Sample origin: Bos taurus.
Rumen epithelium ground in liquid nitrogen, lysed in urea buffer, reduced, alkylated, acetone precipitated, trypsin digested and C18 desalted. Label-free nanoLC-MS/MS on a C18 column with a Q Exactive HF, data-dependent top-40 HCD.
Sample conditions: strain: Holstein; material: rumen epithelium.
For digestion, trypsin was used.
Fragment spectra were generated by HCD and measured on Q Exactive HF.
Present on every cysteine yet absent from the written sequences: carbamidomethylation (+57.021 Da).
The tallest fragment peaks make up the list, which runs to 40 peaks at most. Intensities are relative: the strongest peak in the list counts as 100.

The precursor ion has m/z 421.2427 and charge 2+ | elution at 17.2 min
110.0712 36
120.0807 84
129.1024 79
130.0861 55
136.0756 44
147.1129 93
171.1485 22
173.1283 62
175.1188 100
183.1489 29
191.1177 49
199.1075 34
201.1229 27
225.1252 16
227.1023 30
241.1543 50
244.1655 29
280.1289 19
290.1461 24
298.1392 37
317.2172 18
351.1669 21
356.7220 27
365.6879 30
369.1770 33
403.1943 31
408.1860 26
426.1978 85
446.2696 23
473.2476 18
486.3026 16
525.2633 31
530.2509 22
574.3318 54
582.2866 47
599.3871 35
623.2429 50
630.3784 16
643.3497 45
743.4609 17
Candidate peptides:
1. YLFTGLK	0.60
Observed mass: 840.471 Da
Explained peaks:
| m/z | ion |
|---|---|
| 120.0807 | imm. F |
| 129.1024 | y1-H2O |
| 130.0861 | y1-NH3 |
| 136.0756 | imm. Y |
| 147.1129 | y1 |
| 201.1229 | y4-NH3^2 |
| 317.2172 | y3 |
| 525.2633 | b4 |
| 582.2866 | b5 |